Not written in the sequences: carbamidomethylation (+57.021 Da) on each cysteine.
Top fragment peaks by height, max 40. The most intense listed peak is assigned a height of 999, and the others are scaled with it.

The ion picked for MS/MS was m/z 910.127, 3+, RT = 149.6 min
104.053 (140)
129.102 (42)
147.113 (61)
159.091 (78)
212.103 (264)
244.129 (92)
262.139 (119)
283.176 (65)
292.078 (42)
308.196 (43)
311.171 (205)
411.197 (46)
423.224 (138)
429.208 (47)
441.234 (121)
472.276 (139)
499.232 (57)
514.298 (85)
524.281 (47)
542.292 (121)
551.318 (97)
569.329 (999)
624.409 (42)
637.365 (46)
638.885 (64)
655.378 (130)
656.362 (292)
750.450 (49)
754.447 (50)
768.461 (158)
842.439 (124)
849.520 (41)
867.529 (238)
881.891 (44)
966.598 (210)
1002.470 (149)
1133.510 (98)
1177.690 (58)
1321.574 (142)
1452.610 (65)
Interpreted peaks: [(147.11, "y1 +K"), (262.14, "y2 +D"), (472.28, "y4 +PL"), (569.33, "y5 +P"), (656.36, "y6 +S"), (842.44, "y7 +W"), (1002.47, "y8 +C"), (1133.51, "y9 +M"), (1321.57, "y11 +GM"), (1452.61, "y12 +M"), (881.89, "y15²⁺ +PNV"), (244.13, "b3 +SGV"), (429.21, "b6 +AGG"), (542.29, "b7 +I"), (655.38, "b8 +L"), (768.46, "b9 +L"), (867.53, "b10 +V"), (966.60, "b11 +V"), (1177.69, "b13 +PN"), (129.10, "y1-H2O"), (551.32, "y5-H2O"), (411.20, "b6-H2O"), (524.28, "b7-H2O"), (637.37, "b8-H2O"), (750.45, "b9-H2O"), (849.52, "b10-H2O"), (514.30, "a7"), (212.10, "internal PN"), (292.08, "internal MC"), (308.20, "internal PPL"), (311.17, "internal VPN"), (423.22, "internal PPLD"), (499.23, "internal PNVMG"), (104.05, "imm(M)"), (159.09, "imm(W)")]
Interpretation: SGVAGGILLVVPNVMGMMCWSPPLDK - 0.99
PTMs: only the fixed ones; Molecular formula: C121H198N30O33S4; Monoisotopic mass: 2727.3620 Da; Cleavages seen: 18 of 25; From protein: Glutaminase kidney isoform, mitochondrial (GLS, O94925); Neutral mass: 2727.359 Da; Residues the ladder does not order: S1-V3, A4-G6, P12-N13, G16-M17, P23-L24

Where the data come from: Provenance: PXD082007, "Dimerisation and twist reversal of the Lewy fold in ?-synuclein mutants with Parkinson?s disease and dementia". Origin (species): Homo sapiens. The sample: material: brain; extract: sarkosyl-insoluble fraction; method: label-free LC-MS/MS, Q Exactive Plus. Digestion protease: trypsin. The peptide ions were fragmented by HCD.